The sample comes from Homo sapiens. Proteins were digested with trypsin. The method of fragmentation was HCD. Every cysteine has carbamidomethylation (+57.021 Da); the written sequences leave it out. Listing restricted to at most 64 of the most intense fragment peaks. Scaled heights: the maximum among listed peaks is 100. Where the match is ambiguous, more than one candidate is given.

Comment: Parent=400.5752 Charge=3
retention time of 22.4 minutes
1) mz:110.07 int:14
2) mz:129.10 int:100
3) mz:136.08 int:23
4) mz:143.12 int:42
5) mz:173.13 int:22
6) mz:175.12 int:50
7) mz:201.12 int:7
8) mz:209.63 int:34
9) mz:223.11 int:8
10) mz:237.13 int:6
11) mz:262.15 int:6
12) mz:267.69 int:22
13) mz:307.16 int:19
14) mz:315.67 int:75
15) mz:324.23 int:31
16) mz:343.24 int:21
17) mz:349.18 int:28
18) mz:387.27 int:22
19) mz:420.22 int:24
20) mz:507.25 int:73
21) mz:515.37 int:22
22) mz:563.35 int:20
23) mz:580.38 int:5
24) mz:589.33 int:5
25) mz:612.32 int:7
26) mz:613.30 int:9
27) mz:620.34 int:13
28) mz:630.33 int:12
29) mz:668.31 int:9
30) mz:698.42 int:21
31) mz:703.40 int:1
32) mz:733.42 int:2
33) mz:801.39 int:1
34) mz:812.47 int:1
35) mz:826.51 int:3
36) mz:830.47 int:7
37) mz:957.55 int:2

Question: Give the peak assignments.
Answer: y1 = 175.12, y2 = 262.15, y3 = 349.18, y4 = 420.22, y5 = 507.25, y6 = 620.34, y7 = 733.42, y8 = 830.47, b5 = 580.38, y8-H2O = 812.47, b5-NH3 = 563.35

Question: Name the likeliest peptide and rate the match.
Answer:
  QIKPLLSASSR, probability 99%

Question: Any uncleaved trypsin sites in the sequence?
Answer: No site was missed.

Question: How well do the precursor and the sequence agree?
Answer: The m/z should be 400.5751 in theory, so the error is +0.3 ppm.

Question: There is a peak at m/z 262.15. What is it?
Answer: The peak at m/z 262.15 belongs to y2, i.e. the last 2 residues (SR), charge 1+.